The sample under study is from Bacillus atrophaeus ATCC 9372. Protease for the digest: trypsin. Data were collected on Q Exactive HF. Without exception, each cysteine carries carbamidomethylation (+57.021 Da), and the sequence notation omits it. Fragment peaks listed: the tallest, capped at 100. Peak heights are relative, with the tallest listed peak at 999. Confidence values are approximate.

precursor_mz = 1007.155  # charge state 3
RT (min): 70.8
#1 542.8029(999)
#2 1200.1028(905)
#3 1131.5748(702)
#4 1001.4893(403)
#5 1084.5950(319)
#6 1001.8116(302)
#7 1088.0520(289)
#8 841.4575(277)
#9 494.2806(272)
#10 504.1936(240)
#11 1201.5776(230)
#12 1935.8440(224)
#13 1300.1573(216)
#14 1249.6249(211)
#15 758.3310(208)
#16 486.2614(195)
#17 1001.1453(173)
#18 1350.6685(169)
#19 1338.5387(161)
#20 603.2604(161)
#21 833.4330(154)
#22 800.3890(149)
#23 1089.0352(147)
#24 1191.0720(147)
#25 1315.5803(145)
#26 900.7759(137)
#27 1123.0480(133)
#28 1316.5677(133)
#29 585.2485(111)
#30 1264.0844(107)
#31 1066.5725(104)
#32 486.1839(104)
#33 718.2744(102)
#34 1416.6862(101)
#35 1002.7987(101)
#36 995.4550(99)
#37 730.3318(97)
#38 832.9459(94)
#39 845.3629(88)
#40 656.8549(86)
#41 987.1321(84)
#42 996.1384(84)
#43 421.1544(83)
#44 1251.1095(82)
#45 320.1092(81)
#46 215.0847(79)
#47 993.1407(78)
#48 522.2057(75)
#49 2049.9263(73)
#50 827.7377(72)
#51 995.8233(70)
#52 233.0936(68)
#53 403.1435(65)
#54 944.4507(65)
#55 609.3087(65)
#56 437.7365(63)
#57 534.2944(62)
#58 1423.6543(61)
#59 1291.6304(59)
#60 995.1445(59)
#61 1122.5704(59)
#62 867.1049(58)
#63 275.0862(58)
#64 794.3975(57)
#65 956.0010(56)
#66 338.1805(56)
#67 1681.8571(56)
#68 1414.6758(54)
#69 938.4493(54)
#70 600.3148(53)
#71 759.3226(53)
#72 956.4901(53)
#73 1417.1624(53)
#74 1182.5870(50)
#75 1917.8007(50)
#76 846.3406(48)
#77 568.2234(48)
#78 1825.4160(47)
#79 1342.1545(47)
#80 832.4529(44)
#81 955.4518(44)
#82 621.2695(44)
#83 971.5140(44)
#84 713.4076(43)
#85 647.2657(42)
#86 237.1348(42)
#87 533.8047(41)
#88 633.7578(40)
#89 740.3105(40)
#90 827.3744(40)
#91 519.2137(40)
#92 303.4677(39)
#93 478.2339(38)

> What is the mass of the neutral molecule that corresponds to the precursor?
Subtract 1.00728 from the m/z and multiply the result by 3: 3018.443 Da.

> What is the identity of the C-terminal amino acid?
R = arginine.

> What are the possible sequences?
GMMTTVHSYTNDQQILDLPHKDYRR
P(correct): 0.99

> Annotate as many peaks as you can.
  215.0847 internal MT-18
  233.0936 internal MT
  237.1348 internal VH
  320.1092 b3
  338.1805 internal TVH
  403.1435 b4-18
  421.1544 b4
  437.7365 y6(2+)
  486.2614 y7(2+)
  494.2806 y3
  504.1936 b5-18
  522.2057 b5
  533.8047 y8-18(2+)
  534.2944 y8-17(2+)
  542.8029 y8(2+)
  600.3148 y9(2+)
  603.2604 b6-18
  609.3087 y4
  621.2695 b6
  656.8549 y10(2+)
  713.4076 y11(2+)
  730.3318 a7
  740.3105 b7-18
  758.3310 b7
  832.4529 y13-18(2+)
  832.9459 y13-17(2+)
  841.4575 y13(2+)
  845.3629 b8
  956.0010 y15(2+)
  971.5140 y7
  1001.1453 parent-18(3+)
  1001.4893 parent-17(3+)
  1066.5725 y8-18
  1084.5950 y8
  1088.0520 y17(2+)
  1122.5704 y18-18(2+)
  1123.0480 y18-17(2+)
  1131.5748 y18(2+)
  1182.5870 y9-17
  1191.0720 y19-18(2+)
  1200.1028 y19(2+)
  1249.6249 y20(2+)
  1291.6304 y21-17(2+)
  1300.1573 y21(2+)
  1338.5387 b12
  1342.1545 y22-17(2+)
  1350.6685 y22(2+)
  1414.6758 b24-17(2+)
  1935.8440 b17

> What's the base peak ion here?
The peak at m/z 542.8029 is y8(2+): the last 8 residues (LPHKDYRR), charge 2+.